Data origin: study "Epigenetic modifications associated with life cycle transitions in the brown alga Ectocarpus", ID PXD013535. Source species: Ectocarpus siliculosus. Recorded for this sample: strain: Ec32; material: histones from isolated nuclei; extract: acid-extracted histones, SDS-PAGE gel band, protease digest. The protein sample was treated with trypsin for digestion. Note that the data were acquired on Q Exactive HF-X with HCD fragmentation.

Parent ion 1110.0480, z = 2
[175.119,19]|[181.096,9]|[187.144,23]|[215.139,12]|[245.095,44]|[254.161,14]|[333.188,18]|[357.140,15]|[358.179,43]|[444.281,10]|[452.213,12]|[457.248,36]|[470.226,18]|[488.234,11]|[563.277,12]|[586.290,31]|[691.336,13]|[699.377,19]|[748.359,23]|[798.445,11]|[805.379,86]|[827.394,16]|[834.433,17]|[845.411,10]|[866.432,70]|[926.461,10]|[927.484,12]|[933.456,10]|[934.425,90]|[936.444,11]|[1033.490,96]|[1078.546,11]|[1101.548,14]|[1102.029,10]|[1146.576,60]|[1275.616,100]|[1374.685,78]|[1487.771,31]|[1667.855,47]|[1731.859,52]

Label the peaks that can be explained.
- 175.119: y1
- 187.144: a2
- 215.139: b2
- 245.095: int(PM(+15.99))
- 333.188: y3
- 358.179: int(PM(+15.99)I)
- 457.248: int(PM(+15.99)IV)
- 470.226: b5-H2O
- 488.234: b5
- 563.277: y5
- 586.290: int(PM(+15.99)IVE)
- 691.336: y7
- 699.377: int(PM(+15.99)IVEI)
- 748.359: y8
- 805.379: y9
- 827.394: b8-H2O
- 834.433: y17-CH4SO++
- 845.411: b8
- 866.432: y17++
- 926.461: b9-H2O
- 934.425: y10
- 1033.490: y11
- 1146.576: y12
- 1275.616: y13
- 1374.685: y14
- 1487.771: y15
- 1667.855: y17-CH4SO
- 1731.859: y17

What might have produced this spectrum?
TLDGTPM(+15.99)IVEIVEGGGATESAR
Probability: 0.99
Other candidates: none

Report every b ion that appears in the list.
b2, b5 and b8.

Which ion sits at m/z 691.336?
m/z 691.336 is identified as y7, representing the last 7 residues (GATESAR), charge 1+.

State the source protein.
RRM domain-containing protein (Esi_0370_0009, D8LLT1), residues 172 to 193.

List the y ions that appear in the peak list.
y1, y3, y5, y7, y8, y9, y10, y11, y12, y13, y14, y15 and y17.